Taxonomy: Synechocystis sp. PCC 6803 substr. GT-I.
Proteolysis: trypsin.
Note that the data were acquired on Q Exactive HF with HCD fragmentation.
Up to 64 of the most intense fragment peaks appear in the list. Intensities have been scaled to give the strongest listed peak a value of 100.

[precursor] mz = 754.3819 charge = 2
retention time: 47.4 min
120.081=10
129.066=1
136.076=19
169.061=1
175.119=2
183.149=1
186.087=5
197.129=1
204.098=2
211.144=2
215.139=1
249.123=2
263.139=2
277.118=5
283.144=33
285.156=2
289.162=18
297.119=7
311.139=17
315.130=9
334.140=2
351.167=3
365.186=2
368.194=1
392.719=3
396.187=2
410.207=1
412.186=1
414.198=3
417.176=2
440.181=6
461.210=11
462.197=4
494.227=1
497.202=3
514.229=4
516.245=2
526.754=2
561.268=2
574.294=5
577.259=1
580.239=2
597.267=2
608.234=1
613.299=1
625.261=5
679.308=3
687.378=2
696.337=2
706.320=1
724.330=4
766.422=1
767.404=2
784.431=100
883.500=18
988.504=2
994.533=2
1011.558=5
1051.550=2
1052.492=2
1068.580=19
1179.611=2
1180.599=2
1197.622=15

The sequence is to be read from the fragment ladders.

Precursor m/z = 754.3819, charge = 2+, neutral mass = 1506.749 Da.

y ladder from the C-terminus, baseline water + proton = 19.018:
y1 175.119: +156.101 = R
y? 289.162: +114.043 = maybe N, or G + G
y? 461.210: +172.048 = possibly D + G (order not shown)
y? 574.294: +113.084 = L/I
y? 687.378: +113.084 = L/I
y? 784.431: +97.053 = P
y? 883.500: +99.069 = V
y? 1011.558: +128.058 = Q
y? 1068.580: +57.022 = G
y? 1197.622: +129.042 = E
Spacing between the final y ion and MH+: 310.13 = possibly F + Y (order not shown)

b series, N-terminal residue first, counted from a proton (1.007):
b2 311.139: +310.132 = possibly F + Y (order not shown)
b3 440.181: +129.042 = E
b4 497.202: +57.021 = G
b5 625.261: +128.059 = Q
b6 724.330: +99.069 = V

From these steps alone: (310.132 Da)EGQVPLL(172.048 Da)(114.043 Da)R. L = Leu or Ile.

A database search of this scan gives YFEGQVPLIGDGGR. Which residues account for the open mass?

310.132 = YF (calculated 310.132)
172.048 = GD (calculated 172.048)
114.043 = GG (calculated 114.043)
The whole peptide comes to 1506.747 Da, against 1506.749 measured.

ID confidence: secure, 99%
Fragment ions: 175.12 y1 +R | 289.16 y3 +GG | 461.21 y5 +GD | 574.29 y6 +I | 687.38 y7 +L | 784.43 y8 +P | 392.72 y8(2+) | 883.50 y9 +V | 1011.56 y10 +Q | 1068.58 y11 +G | 1197.62 y12 +E | 311.14 b2 +YF | 440.18 b3 +E | 497.20 b4 +G | 625.26 b5 +Q | 724.33 b6 +V | 766.42 y8-H2O | 767.40 y8-NH3 | 994.53 y10-NH3 | 1051.55 y11-NH3 | 1179.61 y12-H2O | 1180.60 y12-NH3 | 608.23 b5-NH3 | 706.32 b6-H2O | 283.14 a2 | 412.19 a3 | 597.27 a5 | 696.34 a6 | 183.15 internal PL-CO | 186.09 internal GQ | 197.13 internal VP | 211.14 internal PL | 249.12 internal FE-CO | 277.12 internal FE | 285.16 internal GQV | 297.12 internal EGQ-H2O | 315.13 internal EGQ | 334.14 internal FEG | 414.20 internal EGQV | 462.20 internal FEGQ | 120.08 immonium F | 136.08 immonium Y